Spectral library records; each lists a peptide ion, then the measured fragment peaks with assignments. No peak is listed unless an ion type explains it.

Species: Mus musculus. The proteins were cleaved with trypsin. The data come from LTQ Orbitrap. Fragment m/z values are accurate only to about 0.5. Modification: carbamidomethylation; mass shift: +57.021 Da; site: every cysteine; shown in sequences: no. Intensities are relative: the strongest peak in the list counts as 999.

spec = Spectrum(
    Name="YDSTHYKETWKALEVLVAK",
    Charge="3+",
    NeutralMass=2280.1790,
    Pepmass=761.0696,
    x=[486.2, 529.5, 629.5, 656.0, 658.6, 694.2, 711.7, 720.5, 747.1, 749.4, 771.8, 812.5, 842.5, 843.6, 877.2, 908.5, 926.6, 959.0, 970.7, 971.6, 1002.2, 1024.6, 1032.7, 1068.5, 1311.6, 1312.5],
    y=[160, 157, 241, 140, 276, 159, 159, 851, 645, 619, 276, 172, 999, 485, 297, 693, 283, 218, 227, 155, 366, 209, 478, 565, 175, 131],
    assignment=["y9++", "y5", "y11++", "b16+++", "y6", "y12++", "b11-H2O++", "b11++", "b12-H2O++", "b6-H2O or y13-H2O++", "y7", "b13++", "y8", "y8 13C", "b14++", "y15++", "b15++", "y16++", "y9", "y9 13C", "y17++", "b8", "b17++", "b18++", "b10", "b10 13C"]
)
Chance of being right: 99%